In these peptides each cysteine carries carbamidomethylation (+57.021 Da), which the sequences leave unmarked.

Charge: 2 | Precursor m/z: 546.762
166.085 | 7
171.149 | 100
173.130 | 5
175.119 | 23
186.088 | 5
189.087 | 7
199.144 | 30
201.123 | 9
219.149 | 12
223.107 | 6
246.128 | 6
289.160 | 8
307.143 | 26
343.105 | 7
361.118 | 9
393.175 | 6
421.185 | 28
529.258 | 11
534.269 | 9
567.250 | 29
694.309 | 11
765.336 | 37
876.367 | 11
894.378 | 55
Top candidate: VVEACLNCK
ID confidence: 99%
Formula: C44H77N13O15S2; Backbone bonds with an ion: 5 of 8; Order not shown by the fragments: A4-C5, C8-K9
Fragment ions: 171.149 (a2); 199.144 (b2); 307.143 (y2); 343.105 (EAC-H2O internal); 361.118 (EAC internal); 421.185 (y3); 534.269 (y4); 765.336 (y6); 876.367 (y7-H2O); 894.378 (y7)

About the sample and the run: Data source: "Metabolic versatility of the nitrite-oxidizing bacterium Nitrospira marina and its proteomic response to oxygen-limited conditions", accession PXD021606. Sampled organism(s): Nitrospira marina Nb-295. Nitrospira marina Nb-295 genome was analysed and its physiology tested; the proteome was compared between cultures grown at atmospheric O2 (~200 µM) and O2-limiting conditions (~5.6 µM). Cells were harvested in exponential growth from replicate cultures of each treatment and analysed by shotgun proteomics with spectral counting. Recorded for this sample: strain: Nb-295; material: cells. The digestion used trypsin. Instrument = Q Exactive.